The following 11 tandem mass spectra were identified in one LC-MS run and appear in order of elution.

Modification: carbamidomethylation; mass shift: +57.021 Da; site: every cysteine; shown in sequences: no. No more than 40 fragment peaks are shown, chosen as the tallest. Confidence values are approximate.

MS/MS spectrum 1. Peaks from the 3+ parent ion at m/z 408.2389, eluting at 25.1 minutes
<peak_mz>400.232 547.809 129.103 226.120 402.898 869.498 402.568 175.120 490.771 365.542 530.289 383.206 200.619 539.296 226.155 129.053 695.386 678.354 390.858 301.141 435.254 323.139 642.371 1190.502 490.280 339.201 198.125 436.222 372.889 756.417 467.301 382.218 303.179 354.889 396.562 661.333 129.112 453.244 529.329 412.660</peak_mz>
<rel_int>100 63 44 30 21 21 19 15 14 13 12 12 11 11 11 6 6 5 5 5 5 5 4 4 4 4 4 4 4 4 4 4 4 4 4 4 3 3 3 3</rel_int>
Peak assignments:
- y1, 175.120
- int. PQ-28, 198.125
- y3^2+, 200.619
- int. PQ, 226.120
- b2, 226.155
- y2, 303.179
- y9^3+, 365.542
- y3-18, 382.218
- y3-17, 383.206
- y3, 400.232
- prec-17^3+, 402.568
- y7^2+, 435.254
- int. PQLN, 453.244
- b4, 467.301
- y8-17^2+, 490.771
- y9-17^2+, 539.296
- y9^2+, 547.809
- y5, 642.371
- b6-17, 678.354
- b6, 695.386
- y6, 756.417
- y7, 869.498
Potential peptides:
- KPQLNNKPQR [0.99]

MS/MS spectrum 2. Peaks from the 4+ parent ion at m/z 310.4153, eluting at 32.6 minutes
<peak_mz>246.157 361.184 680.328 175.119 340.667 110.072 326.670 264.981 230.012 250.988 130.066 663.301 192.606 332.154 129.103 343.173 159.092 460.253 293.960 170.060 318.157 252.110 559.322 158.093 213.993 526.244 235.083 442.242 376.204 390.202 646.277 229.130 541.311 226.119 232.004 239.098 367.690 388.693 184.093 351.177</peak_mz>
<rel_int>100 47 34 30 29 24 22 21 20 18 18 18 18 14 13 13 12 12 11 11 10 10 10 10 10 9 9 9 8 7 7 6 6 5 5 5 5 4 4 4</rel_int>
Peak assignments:
- H immonium, 110.072
- y1-17, 158.093
- W immonium, 159.092
- y1, 175.119
- b2-17, 226.119
- y2-17, 229.130
- y2, 246.157
- int. NH, 252.110
- b5-17^2+, 332.154
- b5^2+, 340.667
- y3-18, 343.173
- int. NHV, 351.177
- y3, 361.184
- b6^2+, 390.202
- y4-18, 442.242
- y4, 460.253
- b4-17, 526.244
- y5-18, 541.311
- y5, 559.322
- b5-17, 663.301
- b5, 680.328
Potential peptides:
- KNWNHVVDAR [0.99]

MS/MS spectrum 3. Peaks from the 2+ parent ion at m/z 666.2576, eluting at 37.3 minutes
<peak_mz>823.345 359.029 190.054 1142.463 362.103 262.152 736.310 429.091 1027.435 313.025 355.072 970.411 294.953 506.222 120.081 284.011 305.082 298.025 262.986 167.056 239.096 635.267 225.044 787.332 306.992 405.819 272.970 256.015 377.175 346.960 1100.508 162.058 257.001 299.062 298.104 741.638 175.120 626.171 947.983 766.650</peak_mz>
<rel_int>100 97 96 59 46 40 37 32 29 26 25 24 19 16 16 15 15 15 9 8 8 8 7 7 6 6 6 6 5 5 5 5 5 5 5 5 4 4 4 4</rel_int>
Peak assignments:
- F immonium, 120.081
- y1, 175.120
- y2, 262.152
- y3, 377.175
- y4, 506.222
- y5, 635.267
- y6, 736.310
- y7, 823.345
- y8, 970.411
- y9, 1027.435
Potential peptides:
- [+43.0058]-M[+15.9949]NGFSTEEDSR [0.90]

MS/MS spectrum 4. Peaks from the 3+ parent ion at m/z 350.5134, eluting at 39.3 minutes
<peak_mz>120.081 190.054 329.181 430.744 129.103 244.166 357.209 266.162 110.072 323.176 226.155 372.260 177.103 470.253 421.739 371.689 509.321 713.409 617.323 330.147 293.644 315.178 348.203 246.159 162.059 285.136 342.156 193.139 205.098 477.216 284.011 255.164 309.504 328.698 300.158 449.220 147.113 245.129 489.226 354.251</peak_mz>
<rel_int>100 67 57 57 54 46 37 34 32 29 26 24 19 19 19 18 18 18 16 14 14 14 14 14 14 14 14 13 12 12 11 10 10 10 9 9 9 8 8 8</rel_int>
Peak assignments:
- H immonium, 110.072
- F immonium, 120.081
- y1-18, 129.103
- y1, 147.113
- a1, 162.059
- int. FG-28, 177.103
- b1, 190.054
- int. FG, 205.098
- y2-18, 226.155
- y2, 244.166
- y4^2+, 255.164
- int. HK, 266.162
- int. FH, 285.136
- y5^2+, 328.698
- prec-64^3+, 329.181
- b3-64, 330.147
- int. GFH, 342.156
- y3-18, 354.251
- y6^2+, 357.209
- y3, 372.260
- y7^2+, 430.744
- int. GFHK, 470.253
- b4-64, 477.216
- int. FGFH, 489.226
- y4, 509.321
- y6, 713.409
Potential peptides:
- [+42.0106]-M[+15.9949]FGFHKPK [0.99]

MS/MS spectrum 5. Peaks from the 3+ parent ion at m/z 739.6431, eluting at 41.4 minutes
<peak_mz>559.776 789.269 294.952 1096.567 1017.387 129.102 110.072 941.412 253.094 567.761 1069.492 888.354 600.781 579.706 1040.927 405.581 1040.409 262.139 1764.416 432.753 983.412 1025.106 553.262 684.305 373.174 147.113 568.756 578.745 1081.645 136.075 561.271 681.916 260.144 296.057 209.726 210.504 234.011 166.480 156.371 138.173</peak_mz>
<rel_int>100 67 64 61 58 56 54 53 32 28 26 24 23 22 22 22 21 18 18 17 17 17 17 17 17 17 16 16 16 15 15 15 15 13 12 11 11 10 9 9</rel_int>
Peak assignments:
- H immonium, 110.072
- y1-18, 129.102
- Y immonium, 136.075
- y1, 147.113
- b2, 253.094
- int. MK, 260.144
- y2, 262.139
- y3-17, 373.174
- y4, 553.262
- y9^2+, 600.781
- y5, 684.305
- b6, 789.269
- b7, 888.354
- y7, 941.412
- b8, 1017.387
- y16^2+, 1040.409
- y8, 1069.492
Potential peptides:
- HDEEDYVEMKEQMYQDK [0.99]

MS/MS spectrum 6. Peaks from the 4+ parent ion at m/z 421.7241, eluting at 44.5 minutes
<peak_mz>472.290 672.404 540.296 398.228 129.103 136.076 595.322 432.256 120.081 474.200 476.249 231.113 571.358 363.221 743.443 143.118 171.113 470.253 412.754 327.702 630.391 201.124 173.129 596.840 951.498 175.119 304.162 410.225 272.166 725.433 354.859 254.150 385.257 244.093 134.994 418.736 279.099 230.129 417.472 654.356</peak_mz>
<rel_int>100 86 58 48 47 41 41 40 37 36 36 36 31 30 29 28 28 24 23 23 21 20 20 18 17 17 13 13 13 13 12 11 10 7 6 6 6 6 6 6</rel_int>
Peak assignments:
- F immonium, 120.081
- Y immonium, 136.076
- y1, 175.119
- int. DQ, 244.093
- y2, 304.162
- y9^3+, 398.228
- y6-17^2+, 410.225
- y6^2+, 418.736
- y3, 432.256
- y11^3+, 470.253
- b4-18, 474.200
- y7^2+, 476.249
- y8^2+, 540.296
- y4, 595.322
- y9^2+, 596.840
- y10^2+, 654.356
- y7, 951.498
Potential peptides:
- QFTDLKDQLYKER [0.99]

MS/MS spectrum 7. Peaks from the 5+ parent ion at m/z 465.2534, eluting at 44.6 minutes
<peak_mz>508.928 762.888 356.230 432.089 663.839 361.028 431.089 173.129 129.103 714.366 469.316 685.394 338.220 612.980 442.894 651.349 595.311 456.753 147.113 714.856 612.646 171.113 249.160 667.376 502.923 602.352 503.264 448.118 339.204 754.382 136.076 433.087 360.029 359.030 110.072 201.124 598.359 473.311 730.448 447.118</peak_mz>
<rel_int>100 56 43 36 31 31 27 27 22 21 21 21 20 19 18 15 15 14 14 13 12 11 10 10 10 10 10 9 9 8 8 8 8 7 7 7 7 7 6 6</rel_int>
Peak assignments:
- H immonium, 110.072
- y1-18, 129.103
- y1, 147.113
- int. SI-28, 173.129
- int. SI, 201.124
- b3-18, 338.220
- b3-17, 339.204
- b3, 356.230
- y11^3+, 442.894
- b4, 469.316
- y4, 473.311
- y13^3+, 508.928
- y10^2+, 595.311
- b5, 598.359
- y5, 602.352
- y11^2+, 663.839
- b6-18, 667.376
- b6, 685.394
- y12^2+, 714.366
- y6, 730.448
- y13-17^2+, 754.382
- y13^2+, 762.888
Potential peptides:
- KNLLESIPTHSDQEKEVNIK [0.99]

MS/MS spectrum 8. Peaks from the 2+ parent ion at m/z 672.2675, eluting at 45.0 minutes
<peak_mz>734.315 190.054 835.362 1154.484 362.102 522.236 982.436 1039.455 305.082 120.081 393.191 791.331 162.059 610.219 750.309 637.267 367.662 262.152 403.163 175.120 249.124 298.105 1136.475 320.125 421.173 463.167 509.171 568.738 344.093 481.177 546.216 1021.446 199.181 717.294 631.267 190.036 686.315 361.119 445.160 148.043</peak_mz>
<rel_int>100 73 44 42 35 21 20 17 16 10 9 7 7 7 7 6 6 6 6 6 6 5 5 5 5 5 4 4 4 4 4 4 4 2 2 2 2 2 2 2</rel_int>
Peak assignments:
- F immonium, 120.081
- y1, 175.120
- int. FT, 249.124
- y2, 262.152
- y6^2+, 367.662
- y3, 393.191
- y4, 522.236
- y10-17^2+, 568.738
- y5, 637.267
- y6-17, 717.294
- y6, 734.315
- y7, 835.362
- y8, 982.436
- y9-18, 1021.446
- y9, 1039.455
- y10-17, 1136.475
Potential peptides:
- [+43.0058]-M[+15.9949]NGFTPDEMSR [0.90]

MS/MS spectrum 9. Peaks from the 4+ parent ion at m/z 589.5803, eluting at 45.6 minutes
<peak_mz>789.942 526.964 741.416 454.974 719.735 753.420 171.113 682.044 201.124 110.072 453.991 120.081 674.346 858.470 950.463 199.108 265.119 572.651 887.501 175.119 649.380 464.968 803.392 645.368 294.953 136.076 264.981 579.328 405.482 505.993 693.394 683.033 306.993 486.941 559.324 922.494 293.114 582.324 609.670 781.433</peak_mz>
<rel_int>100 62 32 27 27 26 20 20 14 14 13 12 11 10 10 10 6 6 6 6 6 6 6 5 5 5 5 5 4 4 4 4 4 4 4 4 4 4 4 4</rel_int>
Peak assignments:
- H immonium, 110.072
- a2, 171.113
- y1, 175.119
- b2, 199.108
- int. LS, 201.124
- y15^3+, 526.964
- y16^3+, 572.651
- y12^2+, 649.380
- y19^3+, 682.044
- y20^3+, 719.735
- y14^2+, 741.416
- y21^3+, 753.420
- y15-17^2+, 781.433
- y15^2+, 789.942
- y16^2+, 858.470
- y17^2+, 922.494
Potential peptides:
- PTLSIQHPPSAAISIQRPAQSR [0.90]

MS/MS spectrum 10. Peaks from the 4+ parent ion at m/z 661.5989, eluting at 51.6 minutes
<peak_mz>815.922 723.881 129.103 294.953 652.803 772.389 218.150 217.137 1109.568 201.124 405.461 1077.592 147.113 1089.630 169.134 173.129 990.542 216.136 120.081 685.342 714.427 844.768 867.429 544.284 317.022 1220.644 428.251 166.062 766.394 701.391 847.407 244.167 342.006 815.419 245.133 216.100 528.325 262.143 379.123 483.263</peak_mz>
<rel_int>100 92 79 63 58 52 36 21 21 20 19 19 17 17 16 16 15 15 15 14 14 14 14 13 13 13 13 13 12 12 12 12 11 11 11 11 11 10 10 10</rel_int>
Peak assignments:
- F immonium, 120.081
- y1-18, 129.103
- y1, 147.113
- a2, 173.129
- b2, 201.124
- int. TN, 216.100
- int. SK, 216.136
- y2, 218.150
- y15^3+, 544.284
- y13^2+, 723.881
- y21^3+, 772.389
- y15^2+, 815.922
- y9, 990.542
- y10, 1089.630
- y20^2+, 1109.568
- y11, 1220.644
Potential peptides:
- LSKPPFQTNPSPEMVSKLDLTDAK [0.90]

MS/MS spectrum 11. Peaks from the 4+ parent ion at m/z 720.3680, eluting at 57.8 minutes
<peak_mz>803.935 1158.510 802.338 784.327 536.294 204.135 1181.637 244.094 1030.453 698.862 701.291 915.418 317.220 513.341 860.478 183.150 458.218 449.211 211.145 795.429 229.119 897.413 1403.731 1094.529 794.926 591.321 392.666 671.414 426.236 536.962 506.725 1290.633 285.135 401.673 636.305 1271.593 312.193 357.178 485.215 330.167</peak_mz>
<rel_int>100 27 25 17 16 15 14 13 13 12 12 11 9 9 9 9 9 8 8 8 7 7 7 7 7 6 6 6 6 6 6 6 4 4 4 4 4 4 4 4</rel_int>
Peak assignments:
- int. LP-28, 183.150
- y2, 204.135
- int. LP, 211.145
- int. LD, 229.119
- int. DQ, 244.094
- b2, 285.135
- int. PLT, 312.193
- y3, 317.220
- int. TLD, 330.167
- int. LDQ, 357.178
- b7-18^2+, 392.666
- b7^2+, 401.673
- int. PLTN, 426.236
- b8-18^2+, 449.211
- b8^2+, 458.218
- b4, 485.215
- b9-18^2+, 506.725
- y5, 513.341
- y15^3+, 536.294
- y11^2+, 591.321
- b11^2+, 636.305
- y7, 671.414
- y13^2+, 698.862
- b6, 701.291
- b7-18, 784.327
- y15-18^2+, 794.926
- y15-17^2+, 795.429
- b7, 802.338
- y15^2+, 803.935
- y16^2+, 860.478
- b8-18, 897.413
- b8, 915.418
- b9, 1030.453
- b10, 1158.510
- y11, 1181.637
- b11, 1271.593
Potential peptides:
- HFAESETLDQLPLTNPEHFGTPVIGK isolated at M+1 [0.90]

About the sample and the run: Sample origin: Homo sapiens. Protein cleavage by trypsin. Acquired with HCD fragmentation.